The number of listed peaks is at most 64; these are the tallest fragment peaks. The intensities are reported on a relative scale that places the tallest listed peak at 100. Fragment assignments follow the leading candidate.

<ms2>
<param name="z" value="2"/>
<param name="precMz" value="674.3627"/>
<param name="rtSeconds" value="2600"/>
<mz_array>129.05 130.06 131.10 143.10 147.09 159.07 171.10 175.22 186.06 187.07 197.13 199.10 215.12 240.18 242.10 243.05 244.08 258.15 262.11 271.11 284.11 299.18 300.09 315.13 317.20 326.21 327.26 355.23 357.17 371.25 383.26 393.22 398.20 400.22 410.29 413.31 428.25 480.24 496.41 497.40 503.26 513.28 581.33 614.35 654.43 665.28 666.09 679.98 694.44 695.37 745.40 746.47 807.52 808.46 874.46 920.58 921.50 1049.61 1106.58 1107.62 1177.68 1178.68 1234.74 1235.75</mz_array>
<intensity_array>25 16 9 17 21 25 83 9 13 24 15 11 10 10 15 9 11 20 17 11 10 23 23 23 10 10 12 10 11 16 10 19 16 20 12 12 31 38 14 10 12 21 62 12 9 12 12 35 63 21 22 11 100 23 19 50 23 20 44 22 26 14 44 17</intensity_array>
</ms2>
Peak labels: y1+ = 147.09, y2+ = 262.11, y3+ = 393.22, y4+ = 480.24, y5+ = 581.33, y6+ = 694.44, y7+ = 807.52, y8+ = 920.58, y9+ = 1049.61, y10+ = 1106.58, y11+ = 1177.68, y12+ = 1234.74, b2+ = 171.10, b3+ = 242.10, b4+ = 299.18, b5+ = 428.25, b7+ = 654.43, b5-H2O+ = 410.29, a2+ = 143.10, a5+ = 400.22, precursor-H2O++ = 665.28, y6+ isotope = 695.37, y7+ isotope = 808.46, y8+ isotope = 921.50, y10+ isotope = 1107.62, y11+ isotope = 1178.68, y12+ isotope = 1235.75
Top candidate: LGAGEILLTSMDK - very high
Modifications: none; Formula: C58H102N14O20S; Bond coverage: 12 of 12; Protein: Imidazole glycerol phosphate synthase subunit HisF (hisF, B8I5V6); Residues: 165-177; Taxon: Ruminiclostridium cellulolyticum

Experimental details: The sample: organism: Ruminiclostridium cellulolyticum + Desulfovibrio vulgaris + Methanospirillum hungatei + Methanosaeta concilii; strain: H10 + Hildenborough + JF-1 + GP6; material: cells (quad-culture cell pellet); medium: modified VM medium with 10 g/L cellulose. Proteins were cut into peptides with trypsin. Tandem mass spectra were obtained on LTQ Orbitrap Elite by means of HCD fragmentation. Low-resolution MS/MS; allow 0.5 m/z on fragment masses.